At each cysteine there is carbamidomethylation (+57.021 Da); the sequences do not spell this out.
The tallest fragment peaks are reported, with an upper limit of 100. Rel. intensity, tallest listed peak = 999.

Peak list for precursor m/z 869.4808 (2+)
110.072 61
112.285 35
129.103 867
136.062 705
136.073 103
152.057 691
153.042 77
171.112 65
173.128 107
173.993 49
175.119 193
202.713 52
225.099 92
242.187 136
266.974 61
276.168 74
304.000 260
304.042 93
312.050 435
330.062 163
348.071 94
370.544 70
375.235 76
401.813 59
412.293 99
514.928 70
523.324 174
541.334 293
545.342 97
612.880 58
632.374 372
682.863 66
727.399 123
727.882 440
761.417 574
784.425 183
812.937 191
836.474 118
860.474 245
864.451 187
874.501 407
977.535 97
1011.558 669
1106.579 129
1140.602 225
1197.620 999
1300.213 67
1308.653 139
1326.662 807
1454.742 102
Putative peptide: LGLKEGEHIESGLVTR (almost certain, 99%)
Modifications: none | Molecular formula: C75H128N22O25 | Precursor error: +2.8 ppm | Intensity explained: 62% | Cleavages seen: 14 of 15 | Measured neutral mass: 1736.947 Da
Identified fragments: 110.072 H immonium; 171.112 b2; 175.119 y1; 242.187 LK internal; 276.168 y2; 375.235 y3; 412.293 b4; 523.324 b5-H2O; 541.334 b5; 545.342 y5; 632.374 y6; 727.399 b7; 727.882 y13^2; 761.417 y7; 784.425 y14^2; 812.937 y15^2; 860.474 parent-H2O^2; 864.451 b8; 874.501 y8; 977.535 b9; 1011.558 y9; 1106.579 b10; 1140.602 y10; 1197.620 y11; 1308.653 y12-H2O; 1326.662 y12; 1454.742 y13

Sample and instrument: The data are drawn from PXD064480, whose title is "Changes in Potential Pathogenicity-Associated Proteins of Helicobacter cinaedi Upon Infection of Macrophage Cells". Sample source (organism): Helicobacter cinaedi CCUG 18818 = ATCC BAA-847. Sample details: strain: ATCC BAA-847. The peptides come from proteins digested with trypsin. The instrument used was Q Exactive HF.